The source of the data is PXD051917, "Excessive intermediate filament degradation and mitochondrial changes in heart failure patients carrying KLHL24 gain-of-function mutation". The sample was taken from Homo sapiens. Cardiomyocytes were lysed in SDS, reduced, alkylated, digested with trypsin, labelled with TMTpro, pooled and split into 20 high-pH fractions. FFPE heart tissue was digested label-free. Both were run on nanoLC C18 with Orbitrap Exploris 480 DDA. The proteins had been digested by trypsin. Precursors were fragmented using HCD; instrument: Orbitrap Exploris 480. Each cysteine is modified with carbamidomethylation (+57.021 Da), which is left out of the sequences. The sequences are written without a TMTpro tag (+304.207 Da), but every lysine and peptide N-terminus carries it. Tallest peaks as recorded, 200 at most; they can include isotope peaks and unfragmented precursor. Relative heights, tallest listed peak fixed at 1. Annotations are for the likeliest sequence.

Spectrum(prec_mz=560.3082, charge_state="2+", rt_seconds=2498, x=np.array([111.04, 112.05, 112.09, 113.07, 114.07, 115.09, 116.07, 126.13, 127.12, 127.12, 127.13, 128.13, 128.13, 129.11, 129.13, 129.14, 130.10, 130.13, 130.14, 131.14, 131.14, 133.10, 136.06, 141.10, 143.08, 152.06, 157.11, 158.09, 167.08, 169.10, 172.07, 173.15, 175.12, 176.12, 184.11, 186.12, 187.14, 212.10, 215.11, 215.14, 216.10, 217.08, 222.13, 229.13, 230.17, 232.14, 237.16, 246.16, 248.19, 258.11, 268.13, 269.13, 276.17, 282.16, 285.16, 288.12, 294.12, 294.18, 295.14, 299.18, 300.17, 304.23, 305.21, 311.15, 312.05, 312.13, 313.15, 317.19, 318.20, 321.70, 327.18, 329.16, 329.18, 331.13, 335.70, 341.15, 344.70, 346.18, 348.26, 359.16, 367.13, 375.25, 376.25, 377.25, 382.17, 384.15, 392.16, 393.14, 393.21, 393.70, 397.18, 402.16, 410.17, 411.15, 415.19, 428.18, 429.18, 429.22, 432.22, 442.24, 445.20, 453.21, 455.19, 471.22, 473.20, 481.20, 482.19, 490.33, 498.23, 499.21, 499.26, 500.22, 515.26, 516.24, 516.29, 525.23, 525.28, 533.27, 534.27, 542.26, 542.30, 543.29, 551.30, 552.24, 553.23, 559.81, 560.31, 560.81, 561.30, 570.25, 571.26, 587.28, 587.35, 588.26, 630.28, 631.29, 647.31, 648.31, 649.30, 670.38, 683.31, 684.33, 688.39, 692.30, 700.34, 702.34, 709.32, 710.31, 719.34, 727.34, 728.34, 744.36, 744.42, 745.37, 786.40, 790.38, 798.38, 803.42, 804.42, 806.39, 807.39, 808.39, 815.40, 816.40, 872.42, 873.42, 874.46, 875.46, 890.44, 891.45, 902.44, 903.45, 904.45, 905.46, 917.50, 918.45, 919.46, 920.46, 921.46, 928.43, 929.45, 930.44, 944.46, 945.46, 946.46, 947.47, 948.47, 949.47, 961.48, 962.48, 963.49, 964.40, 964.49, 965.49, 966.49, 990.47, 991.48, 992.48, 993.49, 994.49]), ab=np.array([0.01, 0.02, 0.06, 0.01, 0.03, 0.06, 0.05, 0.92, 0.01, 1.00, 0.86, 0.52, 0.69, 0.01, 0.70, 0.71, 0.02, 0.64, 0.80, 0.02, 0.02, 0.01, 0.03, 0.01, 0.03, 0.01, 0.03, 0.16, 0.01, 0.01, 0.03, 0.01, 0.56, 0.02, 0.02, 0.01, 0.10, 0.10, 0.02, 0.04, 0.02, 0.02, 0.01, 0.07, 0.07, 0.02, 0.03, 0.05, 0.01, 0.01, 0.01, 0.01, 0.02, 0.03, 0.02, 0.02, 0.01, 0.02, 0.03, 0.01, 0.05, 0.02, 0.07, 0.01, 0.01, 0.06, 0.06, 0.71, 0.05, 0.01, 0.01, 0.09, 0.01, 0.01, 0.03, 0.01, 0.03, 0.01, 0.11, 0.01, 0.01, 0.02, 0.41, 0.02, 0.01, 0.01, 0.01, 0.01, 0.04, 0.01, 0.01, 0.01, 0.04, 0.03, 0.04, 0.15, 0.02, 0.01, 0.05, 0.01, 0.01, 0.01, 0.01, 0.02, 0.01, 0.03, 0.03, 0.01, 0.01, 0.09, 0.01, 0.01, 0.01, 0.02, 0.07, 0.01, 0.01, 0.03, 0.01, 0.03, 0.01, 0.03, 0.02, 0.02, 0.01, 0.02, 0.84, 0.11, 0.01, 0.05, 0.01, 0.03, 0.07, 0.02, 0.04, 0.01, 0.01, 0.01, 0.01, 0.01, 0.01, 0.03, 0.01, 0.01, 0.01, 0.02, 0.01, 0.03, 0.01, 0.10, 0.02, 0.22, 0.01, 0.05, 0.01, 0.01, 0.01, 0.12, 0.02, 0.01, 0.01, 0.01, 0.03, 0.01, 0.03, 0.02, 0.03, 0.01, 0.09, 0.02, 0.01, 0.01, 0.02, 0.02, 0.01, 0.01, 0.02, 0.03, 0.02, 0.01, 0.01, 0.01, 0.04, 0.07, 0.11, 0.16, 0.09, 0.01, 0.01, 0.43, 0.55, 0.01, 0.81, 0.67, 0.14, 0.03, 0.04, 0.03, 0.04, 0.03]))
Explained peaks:
175.12 → y1
246.16 → y2
317.19 → y3
432.22 → y4
533.27 → y5
647.31 → y6
744.36 → y7
376.25 → b1
587.35 → b3
688.39 → b4
803.42 → b5
874.46 → b6
157.11 → y1-H2O
158.09 → y1-NH3
229.13 → y2-NH3
299.18 → y3-H2O
300.17 → y3-NH3
415.19 → y4-NH3
515.26 → y5-H2O
516.24 → y5-NH3
630.28 → y6-NH3
727.34 → y7-NH3
670.38 → b4-H2O
786.40 → b5-NH3
348.26 → a1
551.30 → p-H2O²⁺
258.11 → int. DAA
288.12 → int. TDA
295.14 → int. PNT-H2O
313.15 → int. PNT
331.13 → int. NTD
359.16 → int. TDAA
402.16 → int. NTDA
428.18 → int. PNTD
499.21 → int. PNTDA
570.25 → int. PNTDAA
112.09 → immonium R-NH3
129.11 → immonium R
305.21 → tag ion
126.13 → reporter ion
127.12 → reporter ion
127.12 → reporter ion
127.13 → reporter ion
128.13 → reporter ion
128.13 → reporter ion
129.13 → reporter ion
129.14 → reporter ion
130.13 → reporter ion
130.14 → reporter ion
131.14 → reporter ion
131.14 → reporter ion
176.12 → y1 iso1
318.20 → y3 iso1
377.25 → b1 iso1
429.18 → int. PNTD iso1
500.22 → int. PNTDA iso1
534.27 → y5 iso1
571.26 → int. PNTDAA iso1
631.29 → y6-NH3 iso1
648.31 → y6 iso1
728.34 → y7-NH3 iso1
745.37 → y7 iso1
804.42 → b5 iso1
875.46 → b6 iso1
Best hit: APNTDAAR, 99%
Theoretical neutral mass: 1118.6005 Da | Mass error: +1.2 ppm | Matched intensity: 62% | From protein: Zinc finger protein 185 (ZNF185, O15231) | Neutral mass: 1118.602 Da | Order taken from the database: none